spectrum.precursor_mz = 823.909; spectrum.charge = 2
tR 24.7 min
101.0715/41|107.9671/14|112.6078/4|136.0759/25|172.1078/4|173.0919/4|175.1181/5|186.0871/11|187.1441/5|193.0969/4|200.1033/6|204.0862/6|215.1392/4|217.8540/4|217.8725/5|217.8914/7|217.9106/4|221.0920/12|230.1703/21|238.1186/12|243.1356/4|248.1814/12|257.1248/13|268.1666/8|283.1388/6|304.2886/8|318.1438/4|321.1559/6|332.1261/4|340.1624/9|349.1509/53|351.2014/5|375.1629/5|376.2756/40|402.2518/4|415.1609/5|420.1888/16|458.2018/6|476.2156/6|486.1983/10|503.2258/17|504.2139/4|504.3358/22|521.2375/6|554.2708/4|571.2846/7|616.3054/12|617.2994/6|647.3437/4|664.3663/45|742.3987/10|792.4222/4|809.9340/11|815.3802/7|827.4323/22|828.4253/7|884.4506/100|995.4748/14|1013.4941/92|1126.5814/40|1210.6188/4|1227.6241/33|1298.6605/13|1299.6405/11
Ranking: {"YGQATIEGYC[Carbamidomethyl]QK[TMT6plex]": "confident, 99%"}
Mods: carbamidomethylation on C10 and a TMT 6/10/11-plex tag on K12; Cleavages seen: 10 of 11; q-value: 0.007; Taxon: Rattus norvegicus; Order taken from the database: Y1-G2
Marked peaks: 376.28 -> y1 +K[TMT6plex], 504.34 -> y2 +Q, 664.37 -> y3 +C[Carbamidomethyl], 827.43 -> y4 +Y, 884.45 -> y5 +G, 1013.49 -> y6 +E, 1126.58 -> y7 +I, 1227.62 -> y8 +T, 1298.66 -> y9 +A, 221.09 -> b2 +YG, 349.15 -> b3 +Q, 420.19 -> b4 +A, 521.24 -> b5 +T, 647.34 -> y3-NH3, 995.47 -> y6-H2O, 332.13 -> b3-NH3, 503.23 -> b5-H2O, 504.21 -> b5-NH3, 616.31 -> b6-H2O, 617.30 -> b6-NH3, 193.10 -> a2, 321.16 -> a3, 172.11 -> internal QA-CO, 173.09 -> internal AT, 186.09 -> internal GQ, 187.14 -> internal TI-CO, 200.10 -> internal QA, 215.14 -> internal TI, 243.14 -> internal IE, 257.12 -> internal GQA, 101.07 -> Imm-Q, 136.08 -> Imm-Y, 230.17 -> cleaved tag

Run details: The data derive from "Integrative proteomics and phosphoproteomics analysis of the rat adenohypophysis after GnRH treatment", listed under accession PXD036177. The sample is from Rattus norvegicus. Conditions of this sample: material: adenohypophysis; multiplexed conditions: negative control and GnRH (gonadorelin) treated. The protease used was trypsin. The instrument was Q Exactive HF, and the fragmentation method was HCD.